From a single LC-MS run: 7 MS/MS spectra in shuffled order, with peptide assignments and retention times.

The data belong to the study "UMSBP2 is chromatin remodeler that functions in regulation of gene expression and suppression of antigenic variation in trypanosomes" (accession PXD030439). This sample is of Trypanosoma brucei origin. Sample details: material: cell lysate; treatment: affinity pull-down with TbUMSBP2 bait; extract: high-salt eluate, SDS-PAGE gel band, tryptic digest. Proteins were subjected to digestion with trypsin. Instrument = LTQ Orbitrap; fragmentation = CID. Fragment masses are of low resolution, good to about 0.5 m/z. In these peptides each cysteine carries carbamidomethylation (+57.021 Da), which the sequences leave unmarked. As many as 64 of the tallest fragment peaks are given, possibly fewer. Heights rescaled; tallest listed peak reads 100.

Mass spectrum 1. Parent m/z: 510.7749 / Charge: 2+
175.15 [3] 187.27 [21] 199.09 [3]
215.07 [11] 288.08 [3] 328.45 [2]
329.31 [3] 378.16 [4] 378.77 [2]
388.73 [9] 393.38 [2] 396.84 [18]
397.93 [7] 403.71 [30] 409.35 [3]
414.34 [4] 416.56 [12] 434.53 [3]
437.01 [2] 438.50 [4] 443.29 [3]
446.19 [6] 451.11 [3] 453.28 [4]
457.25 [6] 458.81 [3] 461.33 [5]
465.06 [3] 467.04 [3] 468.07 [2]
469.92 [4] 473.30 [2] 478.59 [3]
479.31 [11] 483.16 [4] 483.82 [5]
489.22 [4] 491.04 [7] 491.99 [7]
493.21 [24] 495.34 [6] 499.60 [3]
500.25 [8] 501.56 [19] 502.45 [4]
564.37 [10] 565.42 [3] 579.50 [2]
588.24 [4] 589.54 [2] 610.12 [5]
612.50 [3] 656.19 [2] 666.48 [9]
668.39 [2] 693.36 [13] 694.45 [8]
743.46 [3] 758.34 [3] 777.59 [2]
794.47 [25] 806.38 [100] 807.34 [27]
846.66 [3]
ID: TILEEM[Oxidation]LR, 0.95
Peaks accounted for:
mz,ion
175.15,y1
564.37,y4
693.36,y5
806.38,y6
403.71,y6++
215.07,b2
457.25,b4
187.27,a2
501.56,parent-H2O++
565.42,y4 13C
807.34,y6 13C
Recorded at 26.5 min

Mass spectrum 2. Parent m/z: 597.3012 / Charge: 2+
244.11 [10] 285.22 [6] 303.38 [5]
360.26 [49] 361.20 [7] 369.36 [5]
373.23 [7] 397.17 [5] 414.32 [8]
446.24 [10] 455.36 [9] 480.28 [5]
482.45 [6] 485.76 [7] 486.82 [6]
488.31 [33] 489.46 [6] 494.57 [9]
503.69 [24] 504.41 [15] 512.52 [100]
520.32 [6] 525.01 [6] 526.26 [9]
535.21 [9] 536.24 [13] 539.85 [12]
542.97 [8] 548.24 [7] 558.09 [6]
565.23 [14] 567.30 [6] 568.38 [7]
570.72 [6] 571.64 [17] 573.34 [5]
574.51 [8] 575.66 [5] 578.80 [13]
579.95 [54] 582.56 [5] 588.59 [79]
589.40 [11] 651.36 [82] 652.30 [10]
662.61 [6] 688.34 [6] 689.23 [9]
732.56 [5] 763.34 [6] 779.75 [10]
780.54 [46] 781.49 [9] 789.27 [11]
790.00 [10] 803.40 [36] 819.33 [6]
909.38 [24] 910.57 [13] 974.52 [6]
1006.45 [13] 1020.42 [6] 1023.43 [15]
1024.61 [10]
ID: GLNEEYKGQR, 0.99
Peaks accounted for:
mz,ion
303.38,y2
360.26,y3
488.31,y4
651.36,y5
780.54,y6
909.38,y7
455.36,y7++
1023.43,y8
512.52,y8++
414.32,b4
763.34,y6-NH3
1006.45,y8-NH3
397.17,b4-NH3
526.26,b5-NH3
688.34,b6-H2O
689.23,b6-NH3
446.24,b8++ or y7-H2O++
588.59,parent-H2O++
361.20,y3 13C
489.46,y4 13C
652.30,y5 13C
781.49,y6 13C
910.57,y7 13C
1024.61,y8 13C
Recorded at 16.8 min

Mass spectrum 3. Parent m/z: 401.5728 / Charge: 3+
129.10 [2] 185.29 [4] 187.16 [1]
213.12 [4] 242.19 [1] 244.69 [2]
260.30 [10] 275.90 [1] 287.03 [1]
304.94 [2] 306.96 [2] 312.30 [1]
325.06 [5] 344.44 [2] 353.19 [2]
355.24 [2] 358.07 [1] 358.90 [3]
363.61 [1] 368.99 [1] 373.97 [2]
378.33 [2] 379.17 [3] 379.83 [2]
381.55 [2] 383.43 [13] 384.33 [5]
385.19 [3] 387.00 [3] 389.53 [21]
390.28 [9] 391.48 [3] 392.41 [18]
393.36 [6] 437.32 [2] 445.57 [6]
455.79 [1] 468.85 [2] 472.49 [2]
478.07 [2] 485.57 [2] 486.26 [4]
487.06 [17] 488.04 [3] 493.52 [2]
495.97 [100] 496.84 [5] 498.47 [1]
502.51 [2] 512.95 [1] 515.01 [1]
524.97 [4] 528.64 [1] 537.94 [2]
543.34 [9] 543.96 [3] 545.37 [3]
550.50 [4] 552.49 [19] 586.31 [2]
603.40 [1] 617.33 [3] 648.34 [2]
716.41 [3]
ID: VLTLKEDKEK, 0.99
Peaks accounted for:
mz,ion
260.30,y4++
648.34,y5
495.97,y8++
552.49,y9++
213.12,b2
487.06,y8-H2O++
543.34,y9-H2O++
185.29,a2
Recorded at 17.2 min

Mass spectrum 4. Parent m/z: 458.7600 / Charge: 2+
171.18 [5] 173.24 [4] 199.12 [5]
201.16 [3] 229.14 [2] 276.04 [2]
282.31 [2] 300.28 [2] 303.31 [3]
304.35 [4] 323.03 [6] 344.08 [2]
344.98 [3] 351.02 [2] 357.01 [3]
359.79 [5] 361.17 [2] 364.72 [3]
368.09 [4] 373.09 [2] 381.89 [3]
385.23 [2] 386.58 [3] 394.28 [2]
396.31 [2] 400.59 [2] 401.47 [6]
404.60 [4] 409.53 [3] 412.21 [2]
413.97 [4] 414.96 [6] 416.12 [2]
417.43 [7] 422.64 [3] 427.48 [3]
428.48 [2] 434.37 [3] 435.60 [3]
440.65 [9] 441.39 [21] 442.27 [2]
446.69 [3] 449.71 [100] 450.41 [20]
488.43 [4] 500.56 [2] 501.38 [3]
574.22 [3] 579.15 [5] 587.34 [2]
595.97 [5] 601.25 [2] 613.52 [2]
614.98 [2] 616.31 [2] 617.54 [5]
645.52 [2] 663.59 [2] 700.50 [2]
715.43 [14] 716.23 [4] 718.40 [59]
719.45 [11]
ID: VVTEAIER, 0.98
Peaks accounted for:
mz,ion
304.35,y2
417.43,y3
488.43,y4
617.54,y5
718.40,y6
613.52,b6
282.31,b3-H2O
449.71,parent-H2O++
719.45,y6 13C
Recorded at 19.4 min

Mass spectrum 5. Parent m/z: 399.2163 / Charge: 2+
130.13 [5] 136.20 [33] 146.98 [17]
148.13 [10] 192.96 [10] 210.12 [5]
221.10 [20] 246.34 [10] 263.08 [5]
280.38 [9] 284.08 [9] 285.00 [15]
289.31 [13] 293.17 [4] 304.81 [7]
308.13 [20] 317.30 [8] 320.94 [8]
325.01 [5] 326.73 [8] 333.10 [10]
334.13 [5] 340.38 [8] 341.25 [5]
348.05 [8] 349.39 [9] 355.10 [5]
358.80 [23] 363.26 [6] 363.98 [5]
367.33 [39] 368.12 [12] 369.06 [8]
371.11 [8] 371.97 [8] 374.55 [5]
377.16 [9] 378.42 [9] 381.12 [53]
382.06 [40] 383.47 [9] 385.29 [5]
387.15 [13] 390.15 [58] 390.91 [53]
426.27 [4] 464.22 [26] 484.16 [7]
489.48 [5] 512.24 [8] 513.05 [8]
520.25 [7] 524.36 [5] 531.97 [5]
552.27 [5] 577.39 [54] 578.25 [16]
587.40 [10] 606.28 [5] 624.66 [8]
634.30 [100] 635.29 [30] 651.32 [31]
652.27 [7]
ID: YGIM[Oxidation]AVK, 0.99
Peaks accounted for:
mz,ion
146.98,y1
317.30,y3
464.22,y4
577.39,y5
289.31,y5++
634.30,y6
221.10,b2
552.27,b5
651.32,b6
130.13,y1-NH3
390.15,parent-H2O++
578.25,y5 13C
635.29,y6 13C
652.27,b6 13C
Recorded at 21.0 min

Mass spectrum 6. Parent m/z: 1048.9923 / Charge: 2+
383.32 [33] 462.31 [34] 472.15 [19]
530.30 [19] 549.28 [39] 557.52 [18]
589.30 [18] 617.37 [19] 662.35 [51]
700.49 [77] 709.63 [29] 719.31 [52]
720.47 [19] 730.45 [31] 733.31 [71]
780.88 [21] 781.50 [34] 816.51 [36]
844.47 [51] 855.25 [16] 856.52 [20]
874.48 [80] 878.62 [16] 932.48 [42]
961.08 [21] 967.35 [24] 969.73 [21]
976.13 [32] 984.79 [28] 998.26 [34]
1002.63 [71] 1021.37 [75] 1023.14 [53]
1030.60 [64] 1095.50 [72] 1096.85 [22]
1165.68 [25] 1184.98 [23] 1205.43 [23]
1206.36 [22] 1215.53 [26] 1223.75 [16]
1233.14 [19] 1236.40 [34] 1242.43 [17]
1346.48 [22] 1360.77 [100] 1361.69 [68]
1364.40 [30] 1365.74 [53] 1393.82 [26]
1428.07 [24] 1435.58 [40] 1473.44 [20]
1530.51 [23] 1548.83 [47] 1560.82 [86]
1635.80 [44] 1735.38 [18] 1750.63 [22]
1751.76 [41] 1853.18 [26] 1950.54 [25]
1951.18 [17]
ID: SACFASLHQYAQALSDAEK, 0.99
Peaks accounted for:
mz,ion
462.31,y4
549.28,y5
662.35,y6
733.31,y7
932.48,y9
1095.50,y10
1223.75,y11
1360.77,y12
1560.82,y14
780.88,y14++
816.51,y15++
874.48,b8
1002.63,b9
1165.68,b10
1236.40,b11
1364.40,b12
1435.58,b13
1548.83,b14
1635.80,b15
1750.63,b16
976.13,b18++
961.08,y17-H2O++
719.31,b7-H2O
856.52,b8-H2O
1346.48,b12-H2O
720.47,b7-H2O 13C
1361.69,y12 13C
Recorded at 34.5 min

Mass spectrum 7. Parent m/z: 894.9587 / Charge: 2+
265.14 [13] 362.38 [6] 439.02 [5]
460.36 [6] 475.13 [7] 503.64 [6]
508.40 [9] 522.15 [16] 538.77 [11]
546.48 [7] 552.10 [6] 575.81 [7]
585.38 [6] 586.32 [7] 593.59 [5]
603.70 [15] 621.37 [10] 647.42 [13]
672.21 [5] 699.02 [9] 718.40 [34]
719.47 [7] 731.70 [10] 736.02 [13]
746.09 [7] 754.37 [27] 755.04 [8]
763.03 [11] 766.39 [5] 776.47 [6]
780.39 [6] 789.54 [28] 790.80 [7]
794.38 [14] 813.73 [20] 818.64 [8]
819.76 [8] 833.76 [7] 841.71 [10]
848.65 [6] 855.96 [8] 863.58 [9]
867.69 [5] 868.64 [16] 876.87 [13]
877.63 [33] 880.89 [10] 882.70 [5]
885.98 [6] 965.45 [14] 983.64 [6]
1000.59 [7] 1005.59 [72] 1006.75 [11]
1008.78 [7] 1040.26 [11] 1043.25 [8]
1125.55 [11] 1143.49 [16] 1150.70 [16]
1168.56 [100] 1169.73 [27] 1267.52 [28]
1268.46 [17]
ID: YTQEVYSEAATSALKK, 0.99
Peaks accounted for:
mz,ion
546.48,y5
647.42,y6
718.40,y7
789.54,y8
1005.59,y10
1168.56,y11
699.02,y13++
763.03,y14++
265.14,b2
522.15,b4
621.37,b5
575.81,y11-H2O++
766.39,b6-H2O
1125.55,b10-NH3
885.98,parent-H2O++
719.47,y7 13C
1006.75,y10 13C
1169.73,y11 13C
Recorded at 25.6 min